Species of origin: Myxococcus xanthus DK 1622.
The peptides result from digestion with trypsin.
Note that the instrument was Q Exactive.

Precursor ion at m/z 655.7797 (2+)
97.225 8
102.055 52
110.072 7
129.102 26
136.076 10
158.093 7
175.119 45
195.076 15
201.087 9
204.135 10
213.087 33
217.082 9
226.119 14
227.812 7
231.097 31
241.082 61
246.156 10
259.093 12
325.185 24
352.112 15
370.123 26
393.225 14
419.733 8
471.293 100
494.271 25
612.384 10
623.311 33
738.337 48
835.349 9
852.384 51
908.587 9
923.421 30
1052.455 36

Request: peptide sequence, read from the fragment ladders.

For the precursor at m/z 655.7797 in charge state 2+, the neutral mass is 1309.545 Da.

y series, C-terminal residue first, counted from water plus a proton (19.018):
y1 175.119: +156.101 = R
y2 246.156: +71.037 = A
y3 393.225: +147.069 = F
y4 494.271: +101.046 = T
y5 623.311: +129.040 = E
y6 738.337: +115.026 = D
y7 852.384: +114.047 = N
y8 923.421: +71.037 = A
y9 1052.455: +129.034 = E
The last y ion falls 258.10 short of MH+, which corresponds to a mass that would fit E + E

So far the sequence reads [gap 258.10]EANDETFAR, with masses in place of the unread parts.

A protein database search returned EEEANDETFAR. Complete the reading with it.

258.10 Da is EE, whose residues add up to 258.085.
The peptide's calculated mass is 1309.542 Da.

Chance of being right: 99%
Peak assignments: 175.12 y1+; 246.16 y2+; 393.23 y3+; 494.27 y4+; 623.31 y5+; 738.34 y6+; 852.38 y7+; 923.42 y8+; 1052.46 y9+; 259.09 b2+; 158.09 y1-NH3+; 835.35 y7-NH3+; 241.08 b2-H2O+; 370.12 b3-H2O+; 102.06 a1+; 231.10 a2+; 201.09 EA internal